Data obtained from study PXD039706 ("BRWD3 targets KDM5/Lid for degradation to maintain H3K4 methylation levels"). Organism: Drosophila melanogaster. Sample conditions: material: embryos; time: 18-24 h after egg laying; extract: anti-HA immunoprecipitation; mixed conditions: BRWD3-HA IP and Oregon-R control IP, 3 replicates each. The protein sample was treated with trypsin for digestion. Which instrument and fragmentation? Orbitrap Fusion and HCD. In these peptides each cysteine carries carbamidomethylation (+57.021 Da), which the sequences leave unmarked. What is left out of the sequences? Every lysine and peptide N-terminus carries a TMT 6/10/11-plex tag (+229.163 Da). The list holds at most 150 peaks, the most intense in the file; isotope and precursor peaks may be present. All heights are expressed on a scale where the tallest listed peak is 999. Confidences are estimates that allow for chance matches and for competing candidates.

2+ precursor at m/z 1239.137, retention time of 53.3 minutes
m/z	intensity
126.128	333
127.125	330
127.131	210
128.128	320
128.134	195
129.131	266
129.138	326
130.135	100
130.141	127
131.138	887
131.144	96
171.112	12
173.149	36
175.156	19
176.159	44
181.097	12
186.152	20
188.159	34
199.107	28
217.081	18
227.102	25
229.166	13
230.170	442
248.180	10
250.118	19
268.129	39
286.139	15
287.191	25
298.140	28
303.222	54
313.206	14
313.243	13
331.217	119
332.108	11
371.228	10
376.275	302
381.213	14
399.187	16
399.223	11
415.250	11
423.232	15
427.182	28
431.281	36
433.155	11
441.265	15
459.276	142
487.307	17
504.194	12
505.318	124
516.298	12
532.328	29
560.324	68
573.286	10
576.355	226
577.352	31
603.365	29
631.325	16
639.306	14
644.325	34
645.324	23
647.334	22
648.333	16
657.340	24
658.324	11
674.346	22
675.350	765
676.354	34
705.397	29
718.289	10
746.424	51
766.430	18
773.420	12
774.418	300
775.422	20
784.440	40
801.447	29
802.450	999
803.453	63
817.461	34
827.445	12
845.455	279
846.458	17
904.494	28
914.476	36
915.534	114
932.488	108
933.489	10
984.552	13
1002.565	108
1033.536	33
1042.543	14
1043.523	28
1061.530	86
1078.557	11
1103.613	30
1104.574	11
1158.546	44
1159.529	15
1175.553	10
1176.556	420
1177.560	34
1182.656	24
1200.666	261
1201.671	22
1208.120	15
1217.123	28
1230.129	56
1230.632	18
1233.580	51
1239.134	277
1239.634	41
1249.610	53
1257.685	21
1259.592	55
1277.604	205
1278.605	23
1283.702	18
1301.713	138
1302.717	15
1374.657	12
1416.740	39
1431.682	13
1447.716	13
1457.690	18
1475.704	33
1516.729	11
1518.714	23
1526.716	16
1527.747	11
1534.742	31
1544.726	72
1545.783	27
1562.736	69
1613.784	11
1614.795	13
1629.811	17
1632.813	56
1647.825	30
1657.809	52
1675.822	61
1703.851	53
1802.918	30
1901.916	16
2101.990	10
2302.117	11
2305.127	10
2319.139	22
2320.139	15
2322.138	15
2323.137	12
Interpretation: TQTDVASEDTPTSLPEAEK
Probability correct: 99%
Other contenders: none
Modified residues: only the fixed ones
Formula: C99[13C]8H175N23[15N]2O41
Calculated monoisotopic mass: 2476.2586 Da
Intensity explained: 91%
Protein: Spectrin beta chain (beta-Spec, Q00963)
Protein positions: 1078-1096
Organism: Drosophila melanogaster
Observed mass: 2476.259 Da
Order taken from the database: none
Marked peaks:
- y1, 376.275
- y2, 505.318
- y3, 576.355
- y4, 705.397
- y5, 802.450
- y6, 915.534
- y7, 1002.565
- y8, 1103.613
- y9, 1200.666
- y10, 1301.713
- y11, 1416.740
- y12, 1545.783
- y13, 1632.813
- y14, 1703.851
- y15, 1802.918
- b1, 331.217
- b2, 459.276
- b3, 560.324
- b4, 675.350
- b5, 774.418
- b6, 845.455
- b7, 932.488
- b8, 1061.530
- b9, 1176.556
- b10, 1277.604
- b11, 1374.657
- b12, 1475.704
- b13, 1562.736
- b14, 1675.822
- b16, 1901.916
- b18, 2101.990
- y2-H2O, 487.307
- y5-H2O, 784.440
- y7-H2O, 984.552
- y9-H2O, 1182.656
- y10-H2O, 1283.702
- y13-H2O, 1614.795
- b2-H2O, 441.265
- b4-H2O, 657.340
- b4-NH3, 658.324
- b6-H2O, 827.445
- b7-H2O, 914.476
- b8-H2O, 1043.523
- b9-H2O, 1158.546
- b9-NH3, 1159.529
- b10-H2O, 1259.592
- b12-H2O, 1457.690
- b13-H2O, 1544.726
- b14-H2O, 1657.809
- a1, 303.222
- a2, 431.281
- a3, 532.328
- a5, 746.424
- a6, 817.461
- a7, 904.494
- a8, 1033.536
- a10, 1249.610
- a12, 1447.716
- a13, 1534.742
- a14, 1647.825
- precursor-H2O++, 1230.129
- precursor++, 1239.134
- int VA, 171.112
- int TP-H2O, 181.097
- int TP, 199.107
- int TD, 217.081
- int PE, 227.102
- int DVA, 286.139
- int PEA, 298.140
- int SED, 332.108
- int PTSL, 399.223
- int PEAE, 427.182
- int SEDT, 433.155
- whole tag, 230.170
- tag reporter, 126.128
- tag reporter, 127.125
- tag reporter, 127.131
- tag reporter, 128.128
- tag reporter, 128.134
- tag reporter, 129.131
- tag reporter, 129.138
- tag reporter, 130.135
- tag reporter, 130.141
- tag reporter, 131.138
- tag reporter, 131.144
- b4 iso1, 676.354
- b5 iso1, 775.422
- y5 iso1, 803.453
- b6 iso1, 846.458
- b7 iso1, 933.489
- b9 iso1, 1177.560
- y9 iso1, 1201.671
- precursor-H2O++ iso1, 1230.632
- precursor++ iso1, 1239.634
- b10 iso1, 1278.605
- y10 iso1, 1302.717